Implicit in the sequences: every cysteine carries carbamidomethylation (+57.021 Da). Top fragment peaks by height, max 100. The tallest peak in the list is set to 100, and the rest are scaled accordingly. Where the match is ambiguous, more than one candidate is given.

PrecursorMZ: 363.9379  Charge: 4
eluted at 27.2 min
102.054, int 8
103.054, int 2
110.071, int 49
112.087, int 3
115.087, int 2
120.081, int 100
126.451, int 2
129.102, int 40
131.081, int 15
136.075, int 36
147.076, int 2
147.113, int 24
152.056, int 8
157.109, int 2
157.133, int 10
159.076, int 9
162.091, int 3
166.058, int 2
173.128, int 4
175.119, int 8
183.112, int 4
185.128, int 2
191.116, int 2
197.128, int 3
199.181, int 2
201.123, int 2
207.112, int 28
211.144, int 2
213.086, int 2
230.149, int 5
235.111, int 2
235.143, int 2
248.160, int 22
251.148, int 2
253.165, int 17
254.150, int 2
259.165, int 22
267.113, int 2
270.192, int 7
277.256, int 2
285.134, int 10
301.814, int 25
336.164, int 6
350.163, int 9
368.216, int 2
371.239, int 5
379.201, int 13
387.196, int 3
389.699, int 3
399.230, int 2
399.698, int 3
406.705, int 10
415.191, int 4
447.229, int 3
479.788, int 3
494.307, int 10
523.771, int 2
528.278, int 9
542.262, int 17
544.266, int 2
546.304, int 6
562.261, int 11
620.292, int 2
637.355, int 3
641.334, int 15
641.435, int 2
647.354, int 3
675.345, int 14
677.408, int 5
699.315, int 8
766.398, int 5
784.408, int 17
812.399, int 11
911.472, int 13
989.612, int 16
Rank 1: LREEFHVYMTK
Conf.: 99%
Theoretical neutral mass: 1451.7231 Da
Bond coverage: 9 of 10
From protein: Aspartate aminotransferase (SMACR_01203, A0A8S8ZXZ0)
Protein positions: 442-452
Neutral mass: 1451.722 Da
Order not shown by the fragments: L1-R2
Annotation: 120.081 immonium F, 110.071 immonium H, 129.102 y1-H2O, 136.075 immonium Y, 147.113 y1, 248.160 y2, 253.165 b2-NH3, 542.262 y4, 784.408 a6, 641.334 y5, 675.345 b5, 379.201 y3, 911.472 b7, 812.399 b6, 562.261 REEF internal, 406.705 b6 2+, 285.134 FH internal, 528.278 b4, 102.054 immonium E, 270.192 b2, 371.239 a3, 230.149 y2-H2O, 415.191 REE internal, 389.699 y6 2+, 647.354 a5, 112.087 immonium R-NH3, 399.230 b3, 191.116 b3-H2O 2+

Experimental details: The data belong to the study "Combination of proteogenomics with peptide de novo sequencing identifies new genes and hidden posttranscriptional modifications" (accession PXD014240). The sample was sourced from Sordaria macrospora. The sample: strain: R19027 (wild type); genotype: wild type; genome: PRJNA391581; material: mycelium; time: 7 days; medium: BMM liquid medium; method: trypsin digestion, pH 8. The sample was digested using trypsin.